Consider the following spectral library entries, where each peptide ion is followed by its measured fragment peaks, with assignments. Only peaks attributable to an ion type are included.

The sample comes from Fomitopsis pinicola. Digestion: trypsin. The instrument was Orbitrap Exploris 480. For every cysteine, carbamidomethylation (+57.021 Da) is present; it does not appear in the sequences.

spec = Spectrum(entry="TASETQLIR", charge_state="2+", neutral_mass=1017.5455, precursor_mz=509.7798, peaks=[(145.097, 100, "a2+"), (173.092, 44, "b2+"), (175.119, 27, "y1+"), (189.088, 4, "internal SE-CO"), (199.072, 4, "internal SE-H2O"), (217.082, 6, "internal SE"), (230.113, 8, "internal TQ"), (242.114, 4, "b3-H2O+"), (288.205, 7, "y2+"), (401.288, 9, "y3+"), (414.732, 7, "y7-H2O++"), (529.345, 18, "y4+"), (630.394, 34, "y5+"), (759.435, 15, "y6+"), (828.462, 7, "y7-H2O+"), (846.467, 98, "y7+"), (917.504, 11, "y8+")])
Match confidence: confident, 99%